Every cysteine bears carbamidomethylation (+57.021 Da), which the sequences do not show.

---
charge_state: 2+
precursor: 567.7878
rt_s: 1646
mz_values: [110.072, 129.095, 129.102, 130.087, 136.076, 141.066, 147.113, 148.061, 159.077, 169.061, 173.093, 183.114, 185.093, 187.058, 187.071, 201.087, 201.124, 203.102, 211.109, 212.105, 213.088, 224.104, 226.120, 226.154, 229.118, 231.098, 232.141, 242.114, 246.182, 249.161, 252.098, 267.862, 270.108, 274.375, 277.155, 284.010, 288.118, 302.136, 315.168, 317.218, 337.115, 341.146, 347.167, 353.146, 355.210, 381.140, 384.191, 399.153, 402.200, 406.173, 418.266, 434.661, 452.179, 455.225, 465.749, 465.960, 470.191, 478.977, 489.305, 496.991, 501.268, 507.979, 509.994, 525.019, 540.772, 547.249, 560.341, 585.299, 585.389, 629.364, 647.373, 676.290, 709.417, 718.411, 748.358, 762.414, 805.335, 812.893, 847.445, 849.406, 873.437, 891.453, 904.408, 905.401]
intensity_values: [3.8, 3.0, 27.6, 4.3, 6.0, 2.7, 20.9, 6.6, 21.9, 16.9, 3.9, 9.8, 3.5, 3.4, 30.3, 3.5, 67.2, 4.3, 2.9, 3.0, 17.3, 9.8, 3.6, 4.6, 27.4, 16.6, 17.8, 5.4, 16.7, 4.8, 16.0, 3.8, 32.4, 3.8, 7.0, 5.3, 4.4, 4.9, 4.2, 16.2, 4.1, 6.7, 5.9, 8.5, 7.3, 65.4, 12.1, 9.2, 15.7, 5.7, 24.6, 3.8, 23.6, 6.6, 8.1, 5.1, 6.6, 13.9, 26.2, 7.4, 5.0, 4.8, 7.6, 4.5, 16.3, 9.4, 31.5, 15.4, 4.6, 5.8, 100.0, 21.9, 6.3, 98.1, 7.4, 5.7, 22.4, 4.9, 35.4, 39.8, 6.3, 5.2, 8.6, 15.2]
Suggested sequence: EGTEASAATAVK
Assignment confidence: 99%
Modified residues: none | Calculated mass: 1133.5564 Da | Cleavages seen: 10 of 11 | Source protein: Alpha-1-antichymotrypsin (SERPINA3, P01011) | Measured neutral mass: 1133.561 Da | Stretches of unproven order: E1-G2
What each peak is: y1-H2O at 129.102, y1-NH3 at 130.087, y1 at 147.113, a2 at 159.077, b2-H2O at 169.061, internal-AT at 173.093, b2 at 187.071, internal-EA at 201.087, internal-TE-CO at 203.102, internal-TE-H2O at 213.088, internal-TE at 231.098, y2 at 246.182, b3-H2O at 270.108, b3 at 288.118, internal-TEA at 302.136, internal-AATA at 315.168, y3 at 317.218, b4-H2O at 399.153, y4 at 418.266, y10-H2O 2+ at 465.749, b5-H2O at 470.191, y5 at 489.305, y6 at 560.341, y7-H2O at 629.364, y7 at 647.373, y8 at 718.411, y9 at 847.445

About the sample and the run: Sample from Homo sapiens. Peptides were fragmented with HCD.